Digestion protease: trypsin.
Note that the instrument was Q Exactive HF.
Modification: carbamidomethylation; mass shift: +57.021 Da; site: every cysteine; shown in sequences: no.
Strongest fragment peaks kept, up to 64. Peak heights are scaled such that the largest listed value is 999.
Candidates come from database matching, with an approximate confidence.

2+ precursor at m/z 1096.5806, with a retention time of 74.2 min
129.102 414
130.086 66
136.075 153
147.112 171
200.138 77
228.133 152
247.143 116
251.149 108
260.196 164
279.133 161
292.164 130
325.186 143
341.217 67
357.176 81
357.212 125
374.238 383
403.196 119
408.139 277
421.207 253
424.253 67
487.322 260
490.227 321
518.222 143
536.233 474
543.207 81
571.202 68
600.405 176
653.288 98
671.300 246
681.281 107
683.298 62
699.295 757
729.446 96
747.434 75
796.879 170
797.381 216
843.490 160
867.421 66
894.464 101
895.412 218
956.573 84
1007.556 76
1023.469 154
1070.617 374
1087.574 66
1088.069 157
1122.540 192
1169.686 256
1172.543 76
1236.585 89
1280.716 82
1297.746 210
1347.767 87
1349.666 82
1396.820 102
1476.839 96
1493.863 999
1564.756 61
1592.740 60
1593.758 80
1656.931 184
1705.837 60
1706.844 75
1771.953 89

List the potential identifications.
KYEDYPVQVNLNELLNIK
Confidence in the match: 0.99
Not ruled out: -

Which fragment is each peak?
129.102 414 y1-H2O
130.086 66 y1-NH3
136.075 153 imm Y
147.112 171 y1
200.138 77 int(VQ-CO)
228.133 152 int(VQ)
247.143 116 ?
251.149 108 ?
260.196 164 y2
279.133 161 ?
292.164 130 b2
325.186 143 int(PVQ)
341.217 67 int(LLN)
357.176 81 int(LNE)
357.212 125 y3-NH3
374.238 383 y3
403.196 119 b3-H2O
408.139 277 int(YED)
421.207 253 b3
424.253 67 int(PVQV)
487.322 260 y4
490.227 321 ?
518.222 143 b4-H2O
536.233 474 b4
543.207 81 ?
571.202 68 int(YEDY)
600.405 176 y5
653.288 98 ?
671.300 246 a5
681.281 107 b5-H2O
683.298 62 ?
699.295 757 b5
729.446 96 y6
747.434 75 y13^2+
796.879 170 b13^2+
797.381 216 b13^2+ isotope
843.490 160 y7
867.421 66 a7
894.464 101 ?
895.412 218 b7
956.573 84 y8
1007.556 76 ?
1023.469 154 b8
1070.617 374 y9
1087.574 66 prec-H2O^2+
1088.069 157 prec-NH3^2+
1122.540 192 b9
1169.686 256 y10
1172.543 76 ?
1236.585 89 b10
1280.716 82 y11-NH3
1297.746 210 y11
1347.767 87 ?
1349.666 82 b11
1396.820 102 y12
1476.839 96 y13-NH3
1493.863 999 y13
1564.756 61 a13
1592.740 60 b13
1593.758 80 ?
1656.931 184 y14
1705.837 60 b14
1706.844 75 b14 isotope
1771.953 89 y15

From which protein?
ZP domain-containing protein-like (LOC116286477, A0A6P8H8V9, Actinia tenebrosa), residues 188 to 205.

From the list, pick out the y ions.
y1, y2, y3, y4, y5, y6, y7, y8, y9, y10, y11, y12, y13, y14 and y15.

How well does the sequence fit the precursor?
The calculated value is m/z 1096.5835, and the resulting error is -2.7 ppm.

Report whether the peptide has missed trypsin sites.
1 found, after K1.